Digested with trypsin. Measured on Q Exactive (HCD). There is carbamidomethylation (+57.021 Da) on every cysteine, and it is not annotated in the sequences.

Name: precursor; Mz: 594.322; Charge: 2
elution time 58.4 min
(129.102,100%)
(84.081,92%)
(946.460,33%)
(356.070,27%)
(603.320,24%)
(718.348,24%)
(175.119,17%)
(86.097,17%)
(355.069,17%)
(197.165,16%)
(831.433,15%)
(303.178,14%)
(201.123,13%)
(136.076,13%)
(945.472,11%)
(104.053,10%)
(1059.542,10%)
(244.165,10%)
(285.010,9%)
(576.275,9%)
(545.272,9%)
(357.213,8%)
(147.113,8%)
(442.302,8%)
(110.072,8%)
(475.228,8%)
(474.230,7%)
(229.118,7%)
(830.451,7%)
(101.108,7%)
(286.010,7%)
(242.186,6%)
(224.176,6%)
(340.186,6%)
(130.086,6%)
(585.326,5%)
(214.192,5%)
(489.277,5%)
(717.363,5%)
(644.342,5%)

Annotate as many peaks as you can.
175.119,y1 +R
718.348,y6
831.433,y7 +L
946.460,y8 +D
1059.542,y9 +I
242.186,b2 +KI
357.213,b3 +D
224.176,b2-H2O
340.186,b3-NH3
101.108,a1
214.192,a2
84.081,immonium K-NH3
86.097,immonium L/I

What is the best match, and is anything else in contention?
1) KIDLNNSDIR	confident, 99%

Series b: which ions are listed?
b2 and b3.

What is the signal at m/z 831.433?
m/z 831.433 is due to y7, that is, the last 7 residues (LNNSDIR), charge 1+.

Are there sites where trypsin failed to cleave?
1 missed, following K1.